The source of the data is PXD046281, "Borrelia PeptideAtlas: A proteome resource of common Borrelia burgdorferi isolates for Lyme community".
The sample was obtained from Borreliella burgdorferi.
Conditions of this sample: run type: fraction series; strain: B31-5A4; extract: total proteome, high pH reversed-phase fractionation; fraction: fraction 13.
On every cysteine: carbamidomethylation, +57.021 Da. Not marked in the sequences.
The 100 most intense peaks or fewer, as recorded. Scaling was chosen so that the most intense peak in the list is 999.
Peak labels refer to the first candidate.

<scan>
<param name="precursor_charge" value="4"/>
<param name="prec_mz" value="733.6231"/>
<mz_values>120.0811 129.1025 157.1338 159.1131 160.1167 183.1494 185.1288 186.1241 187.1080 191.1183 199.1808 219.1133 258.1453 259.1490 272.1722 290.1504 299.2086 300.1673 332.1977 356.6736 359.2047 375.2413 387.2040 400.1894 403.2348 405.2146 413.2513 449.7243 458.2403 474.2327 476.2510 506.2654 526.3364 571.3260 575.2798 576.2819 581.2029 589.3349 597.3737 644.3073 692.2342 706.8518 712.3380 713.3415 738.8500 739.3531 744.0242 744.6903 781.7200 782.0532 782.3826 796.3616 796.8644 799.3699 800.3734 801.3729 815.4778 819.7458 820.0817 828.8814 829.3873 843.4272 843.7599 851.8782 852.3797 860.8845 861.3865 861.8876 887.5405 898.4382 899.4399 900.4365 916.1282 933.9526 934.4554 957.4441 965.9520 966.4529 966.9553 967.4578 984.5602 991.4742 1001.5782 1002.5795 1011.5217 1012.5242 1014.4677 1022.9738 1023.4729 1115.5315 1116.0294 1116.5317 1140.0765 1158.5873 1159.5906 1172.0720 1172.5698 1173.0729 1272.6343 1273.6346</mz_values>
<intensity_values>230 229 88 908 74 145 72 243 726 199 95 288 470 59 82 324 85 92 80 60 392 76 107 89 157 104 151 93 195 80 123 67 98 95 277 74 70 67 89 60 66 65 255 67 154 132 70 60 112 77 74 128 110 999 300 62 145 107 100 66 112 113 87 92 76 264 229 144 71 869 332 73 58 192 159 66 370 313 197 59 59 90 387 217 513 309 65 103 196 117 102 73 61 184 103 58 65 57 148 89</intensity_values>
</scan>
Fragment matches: 272.1722 y2 +PR; 359.2047 y3 +S; 474.2327 y4 +D; 575.2798 y5 +T; 712.3380 y6 +H; 356.6736 y6^2; 799.3699 y7 +S; 400.1894 y7^2; 898.4382 y8 +V; 449.7243 y8^2; 1011.5217 y9 +I; 506.2654 y9^2; 1158.5873 y10 +F; 1272.6343 y11 +N; 738.8500 y13^2 +GM[+15.9949]; 796.3616 y14^2 +D; 860.8845 y15^2 +E; 965.9520 y17^2 +PI; 644.3073 y17^3; 1022.9738 y18^2 +N; 1115.5315 y20^2 +GK; 744.0242 y20^3; 1172.0720 y21^2 +I; 781.7200 y21^3; 187.1080 b2 +SV; 258.1453 b3 +A; 405.2146 b4 +F; 476.2510 b5 +A; 589.3349 b6 +I; 887.5405 b9 +IGK; 1001.5782 b10 +N; 706.8518 y13-CH4SO^2; 828.8814 y15-CH4SO^2; 851.8782 y15-H2O^2; 933.9526 y17-CH4SO^2; 957.4441 y17-NH3^2; 1014.4677 y18-NH3^2; 1140.0765 y21-CH4SO^2; 387.2040 b4-H2O; 458.2403 b5-H2O; 571.3260 b6-H2O; 984.5602 b10-NH3; 159.1131 a2; 157.1338 internal AI-CO; 185.1288 internal AI; 186.1241 internal GK; 191.1183 internal AF-CO; 219.1133 internal AF; 290.1504 internal AFA; 299.2086 internal IGK; 300.1673 internal GKN; 332.1977 internal FAI; 403.2348 internal AFAI; 413.2513 internal IGKN; 120.0811 F immonium; 160.1167 a2+i; 259.1490 b3+i; 576.2819 y5+i; 713.3415 y6+i; 739.3531 y13^2+i; 782.0532 y21^3+i; 782.3826 y21^3+2i; 796.8644 y14^2+i; 800.3734 y7+i; 801.3729 y7+2i; 829.3873 y15-CH4SO^2+i; 852.3797 y15-H2O^2+i; 861.3865 y15^2+i; 861.8876 y15^2+2i; 899.4399 y8+i; 900.4365 y8+2i; 934.4554 y17-CH4SO^2+i; 966.4529 y17^2+i; 966.9553 y17^2+2i; 967.4578 y17^2+3i; 1002.5795 b10+i; 1012.5242 y9+i; 1023.4729 y18^2+i; 1116.0294 y20^2+i; 1116.5317 y20^2+2i; 1159.5906 y10+i; 1172.5698 y21^2+i; 1173.0729 y21^2+2i; 1273.6346 y11+i
Rank 1: SVAFAIIGKNPIEDGM[+15.9949]NFIVSHTDSPR 99%
Monoisotopic mass: 2930.4596 Da
Error: +1.2 ppm
Explained intensity: 90%
Cleavages seen: 21 of 26
Precursor neutral mass: 2930.463 Da